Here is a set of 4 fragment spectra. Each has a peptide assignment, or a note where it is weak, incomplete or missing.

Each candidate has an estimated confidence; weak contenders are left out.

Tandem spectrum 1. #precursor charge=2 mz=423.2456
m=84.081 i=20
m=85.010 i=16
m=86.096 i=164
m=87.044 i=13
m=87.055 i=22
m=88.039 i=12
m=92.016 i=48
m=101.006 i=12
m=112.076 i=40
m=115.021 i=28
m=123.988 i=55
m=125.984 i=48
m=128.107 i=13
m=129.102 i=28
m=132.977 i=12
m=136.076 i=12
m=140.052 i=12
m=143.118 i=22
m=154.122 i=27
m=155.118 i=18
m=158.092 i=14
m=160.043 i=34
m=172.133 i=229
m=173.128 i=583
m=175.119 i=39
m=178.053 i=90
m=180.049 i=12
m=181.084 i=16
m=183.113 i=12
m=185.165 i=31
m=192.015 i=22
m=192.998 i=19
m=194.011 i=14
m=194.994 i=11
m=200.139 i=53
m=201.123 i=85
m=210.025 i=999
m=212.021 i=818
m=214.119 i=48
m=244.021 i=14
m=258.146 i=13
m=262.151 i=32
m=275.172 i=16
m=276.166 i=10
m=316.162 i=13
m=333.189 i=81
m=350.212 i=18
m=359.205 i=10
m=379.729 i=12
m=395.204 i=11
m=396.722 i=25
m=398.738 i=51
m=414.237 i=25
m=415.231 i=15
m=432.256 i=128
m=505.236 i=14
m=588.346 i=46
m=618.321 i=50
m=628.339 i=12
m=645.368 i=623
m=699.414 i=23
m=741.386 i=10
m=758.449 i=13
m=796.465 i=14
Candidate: SLGK(+27.99)VGTR
Estimated confidence: high
Fragment assignments: y6+ = 645.368; a2+ = 173.128; imm(L/I) = 86.096; y4+ = 432.256; b2+ = 201.123; y3+ = 333.189; y5+ = 588.346; y1+ = 175.119; b4+ = 414.237; y4-NH3+ = 415.231; y1-NH3+ = 158.092; y7+ = 758.449; y3-NH3+ = 316.162; b3+ = 258.146; b2-H2O+ = 183.113; y7++ = 379.729; y6-NH3+ = 628.339; y2+ = 276.166

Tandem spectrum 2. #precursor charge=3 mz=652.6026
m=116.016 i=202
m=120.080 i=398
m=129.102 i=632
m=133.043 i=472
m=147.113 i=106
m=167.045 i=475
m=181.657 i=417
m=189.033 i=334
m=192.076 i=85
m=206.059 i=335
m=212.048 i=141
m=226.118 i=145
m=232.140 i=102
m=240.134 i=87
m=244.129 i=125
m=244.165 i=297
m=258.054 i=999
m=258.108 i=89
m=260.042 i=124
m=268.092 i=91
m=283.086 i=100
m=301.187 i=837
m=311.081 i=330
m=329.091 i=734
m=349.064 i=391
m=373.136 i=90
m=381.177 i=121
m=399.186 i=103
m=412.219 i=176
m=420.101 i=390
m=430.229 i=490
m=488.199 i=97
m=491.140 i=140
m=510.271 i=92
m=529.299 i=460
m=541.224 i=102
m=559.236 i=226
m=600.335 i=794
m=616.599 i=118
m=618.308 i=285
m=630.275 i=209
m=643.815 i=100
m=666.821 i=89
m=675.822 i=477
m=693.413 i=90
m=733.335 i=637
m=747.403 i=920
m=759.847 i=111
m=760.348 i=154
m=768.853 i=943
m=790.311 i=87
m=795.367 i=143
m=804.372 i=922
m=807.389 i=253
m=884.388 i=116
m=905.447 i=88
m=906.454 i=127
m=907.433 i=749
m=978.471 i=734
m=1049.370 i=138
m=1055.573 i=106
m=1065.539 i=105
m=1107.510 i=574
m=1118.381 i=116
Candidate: (+27.99)-C(+57.02)C(+57.02)AADDKEAC(+57.02)FAVEGPK
Estimated confidence: high
Fragment assignments: y14++ = 768.853; y15++ = 804.372; y7+ = 747.403; y3+ = 301.187; y6+ = 600.335; y8+ = 907.433; y9+ = 978.471; y13++ = 733.335; y1-H2O+ = 129.102; y10+ = 1107.510; y4+ = 430.229; y12++ = 675.822; imm(C(cam)) = 133.043; y5+ = 529.299; imm(F) = 120.080; b2+ = 349.064; b3+ = 420.101; b1+ = 189.033; y2+ = 244.165; y11++ = 618.308; y4-H2O+ = 412.219; y14-H2O++ M+1 = 760.348; y15-H2O++ = 795.367; b4+ = 491.140; b9+ = 1049.370; DK internal = 244.129; y16++ = 884.388; y14-H2O++ = 759.847; y1+ = 147.113; DDKE internal = 488.199; AADD internal = 373.136; AAD internal = 258.108; y12-H2O++ = 666.821

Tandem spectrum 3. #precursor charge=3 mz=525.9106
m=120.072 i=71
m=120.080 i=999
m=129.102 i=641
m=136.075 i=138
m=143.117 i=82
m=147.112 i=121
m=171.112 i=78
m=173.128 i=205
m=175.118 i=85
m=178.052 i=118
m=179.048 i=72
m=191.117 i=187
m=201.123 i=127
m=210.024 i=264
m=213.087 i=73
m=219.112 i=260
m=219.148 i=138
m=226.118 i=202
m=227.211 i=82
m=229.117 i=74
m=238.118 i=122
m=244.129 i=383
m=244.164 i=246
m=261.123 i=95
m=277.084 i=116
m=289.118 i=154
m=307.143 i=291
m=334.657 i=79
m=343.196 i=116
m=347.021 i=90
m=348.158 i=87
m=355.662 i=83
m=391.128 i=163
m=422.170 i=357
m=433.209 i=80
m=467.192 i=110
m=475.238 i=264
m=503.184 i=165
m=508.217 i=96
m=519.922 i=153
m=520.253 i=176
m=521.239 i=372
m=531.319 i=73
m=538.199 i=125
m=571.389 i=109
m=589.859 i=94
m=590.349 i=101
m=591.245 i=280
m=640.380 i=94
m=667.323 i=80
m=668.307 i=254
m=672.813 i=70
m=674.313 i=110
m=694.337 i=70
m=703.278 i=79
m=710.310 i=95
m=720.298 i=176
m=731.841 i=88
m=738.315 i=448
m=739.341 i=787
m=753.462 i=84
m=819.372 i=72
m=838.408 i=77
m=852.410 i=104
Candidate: TVM(+15.99)ENFVAFVDKC(+57.02)
Estimated confidence: very high
Fragment assignments: imm(F) = 120.080; y6+ = 739.341; b6+ = 738.315; DK internal = 244.129; y4+ = 521.239; y3+ = 422.170; y2+ = 307.143; b5+ = 591.245; AF internal = 219.112; y5+ = 668.307; a2+ = 173.128; AF-CO internal = 191.117; b6-H2O+ = 720.298; M(+15.99)EN internal = 391.128; b2+ = 201.123; M(+15.99)ENF internal = 538.199; VDK internal = 343.196; M(+15.99)E internal = 277.084; b6-CH4SO+ = 674.313; y4++ = 261.123; b3+ = 348.158; VA-CO internal = 143.117; AFVD internal = 433.209; y5++ = 334.657; VA internal = 171.112; y7+ = 838.408; y1+ = 179.048; b7-H2O+ = 819.372

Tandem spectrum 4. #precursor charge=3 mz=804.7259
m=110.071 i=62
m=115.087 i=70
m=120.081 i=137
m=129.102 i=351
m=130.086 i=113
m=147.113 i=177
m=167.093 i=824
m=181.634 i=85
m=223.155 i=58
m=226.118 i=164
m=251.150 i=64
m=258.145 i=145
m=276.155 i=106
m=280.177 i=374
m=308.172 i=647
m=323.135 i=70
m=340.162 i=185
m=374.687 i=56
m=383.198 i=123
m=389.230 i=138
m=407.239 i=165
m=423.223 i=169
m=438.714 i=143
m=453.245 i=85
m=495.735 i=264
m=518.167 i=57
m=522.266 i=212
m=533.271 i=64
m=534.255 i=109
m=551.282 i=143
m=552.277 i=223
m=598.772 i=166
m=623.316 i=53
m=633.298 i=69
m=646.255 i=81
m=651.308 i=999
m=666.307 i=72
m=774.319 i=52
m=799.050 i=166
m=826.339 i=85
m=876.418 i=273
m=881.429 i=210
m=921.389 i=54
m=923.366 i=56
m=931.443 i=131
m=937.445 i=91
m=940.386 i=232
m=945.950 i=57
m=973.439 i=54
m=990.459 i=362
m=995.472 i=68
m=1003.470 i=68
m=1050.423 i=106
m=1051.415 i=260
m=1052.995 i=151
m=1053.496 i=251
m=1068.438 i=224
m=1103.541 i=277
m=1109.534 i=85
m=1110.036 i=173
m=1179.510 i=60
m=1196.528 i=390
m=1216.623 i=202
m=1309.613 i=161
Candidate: H(+57.02)LVDEPQNLIKQNC(+57.02)DQFEK
Estimated confidence: moderate
Other contenders: (+57.02)-HLVDEPQNLIKQNC(+57.02)DQFEK (very low)
Localization is not certain.
Fragment assignments, taking the likeliest candidate: b5+ = 651.308; a1+ = 167.093; b2+ = 308.172; y9+ = 1196.528; a2+ = 280.177; b8+ = 990.459; y1-H2O+ = 129.102; b9+ = 1103.541; b7+ = 876.418; b8++ = 495.735; y8-NH3+ = 1051.415; y17++ M+1 = 1053.496; y7+ = 940.386; y8+ = 1068.438; b9++ = 552.277; b4+ = 522.266; y14++ = 881.429; b10+ = 1216.623; PQN internal = 340.162; y1+ = 147.113; y18++ M+1 = 1110.036; y3+ = 423.223; y9++ = 598.772; p-NH3+++ = 799.050; b3+ = 407.239; PQ internal = 226.118; y10+ = 1309.613; y17++ = 1052.995; y2-H2O+ = 258.145; b7++ = 438.714; y4+ = 551.282; b3-H2O+ = 389.230; imm(F) = 120.081; b15++ = 931.443; y1-NH3+ = 130.086; y4-NH3+ = 534.255; y8-H2O+ = 1050.423; y2+ = 276.155; y15-NH3++ = 937.445; PQNL internal = 453.245; y6+ = 826.339; y18++ = 1109.534; y5+ = 666.307; b5-H2O+ = 633.298; y16++ = 1003.470; b16++ = 995.472; y4-H2O+ = 533.271; imm(H) = 110.071; y9-NH3+ = 1179.510; y15++ = 945.950; QNC(+57.02)D internal = 518.167; b6++ = 374.687; b8-NH3+ = 973.439; a5+ = 623.316

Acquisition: The sample was sourced from Mus musculus. For digestion, trypsin was used. Spectra from Orbitrap Eclipse, fragmentation method HCD.